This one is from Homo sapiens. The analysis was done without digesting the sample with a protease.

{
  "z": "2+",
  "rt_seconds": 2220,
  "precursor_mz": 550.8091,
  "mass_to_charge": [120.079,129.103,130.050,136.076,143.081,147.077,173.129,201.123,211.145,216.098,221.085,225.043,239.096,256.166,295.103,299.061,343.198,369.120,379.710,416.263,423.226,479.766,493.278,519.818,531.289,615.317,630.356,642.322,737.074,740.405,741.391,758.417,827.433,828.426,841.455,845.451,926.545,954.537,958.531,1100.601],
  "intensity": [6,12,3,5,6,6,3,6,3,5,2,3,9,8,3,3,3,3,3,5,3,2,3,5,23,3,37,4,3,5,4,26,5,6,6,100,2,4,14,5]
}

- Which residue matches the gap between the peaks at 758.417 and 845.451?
  That is a gap of 87.034, so it matches serine (S) (residue mass 87.032).

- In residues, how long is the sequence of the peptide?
  The peptide has 10 residues.

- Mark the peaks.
  130.05 [y1-NH3] | 143.08 [b2] | 147.08 [y1] | 173.13 [internal IS-CO] | 201.12 [internal IS] | 216.10 [internal SQ] | 256.17 [b3] | 343.20 [b4] | 379.71 [y6++] | 416.26 [y3] | 423.23 [y7++] | 479.77 [y8++] | 531.29 [y4] | 630.36 [y5] | 740.41 [y6-H2O] | 741.39 [y6-NH3] | 758.42 [y6] | 827.43 [y7-H2O] | 828.43 [y7-NH3] | 841.46 [b8] | 845.45 [y7] | 926.55 [a9] | 954.54 [b9] | 958.53 [y8] | 1100.60 [prec]

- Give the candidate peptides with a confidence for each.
  1. AAISQVDRLQ (near certain)

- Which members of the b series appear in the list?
  b2, b3, b4, b8 and b9.